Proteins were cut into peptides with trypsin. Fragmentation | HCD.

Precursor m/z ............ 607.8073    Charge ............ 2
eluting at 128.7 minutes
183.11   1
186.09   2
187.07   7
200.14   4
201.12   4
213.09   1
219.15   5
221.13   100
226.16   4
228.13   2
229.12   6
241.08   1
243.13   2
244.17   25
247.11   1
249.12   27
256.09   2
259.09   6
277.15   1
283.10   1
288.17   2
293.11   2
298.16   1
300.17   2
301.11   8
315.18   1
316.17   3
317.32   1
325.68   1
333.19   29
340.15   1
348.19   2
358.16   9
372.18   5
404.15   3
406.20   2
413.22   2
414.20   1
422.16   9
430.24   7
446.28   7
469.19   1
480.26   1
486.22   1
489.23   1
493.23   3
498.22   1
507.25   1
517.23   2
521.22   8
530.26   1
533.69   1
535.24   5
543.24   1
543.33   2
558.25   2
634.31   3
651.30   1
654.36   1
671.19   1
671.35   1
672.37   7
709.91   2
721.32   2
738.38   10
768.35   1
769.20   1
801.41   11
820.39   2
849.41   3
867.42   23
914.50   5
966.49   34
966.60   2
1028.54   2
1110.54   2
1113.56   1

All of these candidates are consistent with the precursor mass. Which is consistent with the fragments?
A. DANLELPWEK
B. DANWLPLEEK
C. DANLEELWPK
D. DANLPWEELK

The answer is C. Matches (b and y ions) = 8 for A, 4 for B, 11 for C and 6 for D.

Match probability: 99%
Peak annotations:
244.17,y2
430.24,y3
543.33,y4
672.37,y5
801.41,y6
914.50,y7
1028.54,y8
187.07,b2
301.11,b3
414.20,b4
543.24,b5
226.16,y2-H2O
413.22,y3-NH3
654.36,y5-H2O
283.10,b3-H2O